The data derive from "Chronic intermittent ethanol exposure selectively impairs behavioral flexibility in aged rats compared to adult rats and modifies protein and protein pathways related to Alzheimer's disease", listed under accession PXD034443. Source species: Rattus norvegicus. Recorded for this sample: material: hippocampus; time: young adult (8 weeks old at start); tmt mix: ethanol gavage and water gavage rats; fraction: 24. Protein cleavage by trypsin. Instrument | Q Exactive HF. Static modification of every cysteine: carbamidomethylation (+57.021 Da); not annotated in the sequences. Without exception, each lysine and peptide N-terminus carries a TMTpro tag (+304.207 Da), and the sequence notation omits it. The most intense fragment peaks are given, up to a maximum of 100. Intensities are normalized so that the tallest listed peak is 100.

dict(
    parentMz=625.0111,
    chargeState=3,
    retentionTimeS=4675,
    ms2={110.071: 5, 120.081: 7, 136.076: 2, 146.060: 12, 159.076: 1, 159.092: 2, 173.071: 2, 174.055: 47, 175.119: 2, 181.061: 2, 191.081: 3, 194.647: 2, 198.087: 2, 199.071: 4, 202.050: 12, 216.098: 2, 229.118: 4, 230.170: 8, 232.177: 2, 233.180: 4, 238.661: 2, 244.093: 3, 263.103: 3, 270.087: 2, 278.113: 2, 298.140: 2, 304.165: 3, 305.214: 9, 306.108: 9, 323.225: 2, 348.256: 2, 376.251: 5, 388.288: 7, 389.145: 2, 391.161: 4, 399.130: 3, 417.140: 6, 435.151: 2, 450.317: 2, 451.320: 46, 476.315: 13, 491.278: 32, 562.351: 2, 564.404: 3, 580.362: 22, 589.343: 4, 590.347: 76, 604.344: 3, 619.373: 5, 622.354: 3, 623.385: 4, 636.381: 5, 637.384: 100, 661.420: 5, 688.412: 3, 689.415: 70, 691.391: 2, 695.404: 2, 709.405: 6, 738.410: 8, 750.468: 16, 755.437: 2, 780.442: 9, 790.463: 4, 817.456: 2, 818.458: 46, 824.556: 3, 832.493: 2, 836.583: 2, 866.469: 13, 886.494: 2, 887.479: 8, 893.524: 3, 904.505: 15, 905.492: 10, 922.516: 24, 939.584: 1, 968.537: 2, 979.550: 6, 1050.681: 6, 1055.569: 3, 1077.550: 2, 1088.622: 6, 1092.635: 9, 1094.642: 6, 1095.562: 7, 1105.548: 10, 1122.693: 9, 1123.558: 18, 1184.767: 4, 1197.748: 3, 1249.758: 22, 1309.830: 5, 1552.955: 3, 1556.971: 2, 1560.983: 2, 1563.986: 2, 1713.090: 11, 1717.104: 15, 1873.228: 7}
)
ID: ADVVESW[Dioxidation]IGEK, 90%
Mods: dioxidation on W7 | Formula: C71[13C]14H135N15[15N]4O27 | Calculated mass: 1872.0126 Da | Error: -0.6 ppm | Bond coverage: 10 of 10
Identified fragments:
- 159.092: immonium W
- 229.118: internal-VE
- 278.113: internal-SW[Dioxidation]-CO
- 305.214: whole tag
- 306.108: internal-SW[Dioxidation]
- 348.256: a1+
- 376.251: b1+
- 417.140: internal-ESW[Dioxidation]-H2O
- 435.151: internal-ESW[Dioxidation]
- 451.320: y1+
- 491.278: b2+
- 562.351: a3+
- 580.362: y2+
- 590.347: b3+
- 619.373: y3-H2O+
- 637.384: y3+
- 661.420: a4+
- 689.415: b4+
- 750.468: y4+
- 790.463: a5+
- 818.458: b5+
- 887.479: b6-H2O+
- 905.492: b6+
- 968.537: y5+
- 1055.569: y6+
- 1095.562: a7+
- 1105.548: b7-H2O+
- 1123.558: b7+